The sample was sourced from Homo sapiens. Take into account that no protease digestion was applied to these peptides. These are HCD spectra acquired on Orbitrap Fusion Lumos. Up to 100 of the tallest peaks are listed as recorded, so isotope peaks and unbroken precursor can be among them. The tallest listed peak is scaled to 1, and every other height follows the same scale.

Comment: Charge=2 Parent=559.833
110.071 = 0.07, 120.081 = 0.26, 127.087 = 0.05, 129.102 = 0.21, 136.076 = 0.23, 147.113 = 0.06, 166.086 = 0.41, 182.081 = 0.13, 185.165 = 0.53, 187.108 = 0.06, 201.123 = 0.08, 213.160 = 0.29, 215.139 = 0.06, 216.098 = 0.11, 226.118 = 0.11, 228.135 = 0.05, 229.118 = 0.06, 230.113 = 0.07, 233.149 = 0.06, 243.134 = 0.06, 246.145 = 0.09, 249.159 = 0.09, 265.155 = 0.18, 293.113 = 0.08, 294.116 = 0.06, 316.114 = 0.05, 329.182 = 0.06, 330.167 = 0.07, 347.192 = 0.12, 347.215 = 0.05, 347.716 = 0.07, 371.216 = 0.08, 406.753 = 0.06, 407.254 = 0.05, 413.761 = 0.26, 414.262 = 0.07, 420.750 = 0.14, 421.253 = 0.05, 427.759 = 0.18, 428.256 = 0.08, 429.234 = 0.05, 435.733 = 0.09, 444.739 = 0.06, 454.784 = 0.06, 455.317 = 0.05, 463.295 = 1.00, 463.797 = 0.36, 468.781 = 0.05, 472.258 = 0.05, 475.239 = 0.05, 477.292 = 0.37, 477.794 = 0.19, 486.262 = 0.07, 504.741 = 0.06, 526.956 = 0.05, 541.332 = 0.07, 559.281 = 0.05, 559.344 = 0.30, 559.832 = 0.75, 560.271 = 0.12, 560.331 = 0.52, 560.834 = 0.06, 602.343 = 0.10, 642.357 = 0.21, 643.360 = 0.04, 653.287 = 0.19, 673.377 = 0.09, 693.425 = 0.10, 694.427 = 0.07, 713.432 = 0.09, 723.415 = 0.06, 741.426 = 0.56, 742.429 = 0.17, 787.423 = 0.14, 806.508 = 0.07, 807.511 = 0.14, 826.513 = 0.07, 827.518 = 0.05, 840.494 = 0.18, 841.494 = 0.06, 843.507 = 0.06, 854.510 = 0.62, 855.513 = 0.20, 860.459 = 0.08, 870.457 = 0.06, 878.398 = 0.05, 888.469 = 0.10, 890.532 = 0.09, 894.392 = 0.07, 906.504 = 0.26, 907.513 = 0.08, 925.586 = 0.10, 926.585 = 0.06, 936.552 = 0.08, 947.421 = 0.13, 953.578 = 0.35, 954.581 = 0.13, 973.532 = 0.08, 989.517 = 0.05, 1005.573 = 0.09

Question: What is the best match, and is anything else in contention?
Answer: IVKRDELVF
Certainty: very strong, 99%

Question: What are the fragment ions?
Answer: 120.081 [imm F], 166.086 [y(1)], 185.165 [a(2)], 213.160 [b(2)], 265.155 [y(2)], 371.216 [b(6)++], 427.759 [b(7)++], 428.256 [b(7)++ 13C], 468.781 [b(8)-NH3++], 477.292 [b(8)++], 477.794 [b(8)++ 13C], 559.832 [precursor++], 560.331 [precursor++ 13C], 560.834 [precursor++ 13C2], 713.432 [a(6)], 723.415 [b(6)-H2O], 741.426 [b(6)], 742.429 [b(6) 13C], 826.513 [a(7)], 827.518 [a(7) 13C], 854.510 [b(7)], 855.513 [b(7) 13C], 906.504 [y(7)], 907.513 [y(7) 13C], 925.586 [a(8)], 926.585 [a(8) 13C], 936.552 [b(8)-NH3], 953.578 [b(8)], 954.581 [b(8) 13C], 1005.573 [y(8)]

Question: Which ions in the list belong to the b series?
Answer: b2, b6, b7 and b8.

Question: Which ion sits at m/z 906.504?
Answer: The ion at m/z 906.504 is y(7), corresponding to the last 7 residues (KRDELVF), charge 1+.

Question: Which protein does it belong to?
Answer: Histone deacetylase 11 (HDAC11, Q96DB2), residues 278 to 286.

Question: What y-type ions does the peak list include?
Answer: y1, y2, y7 and y8.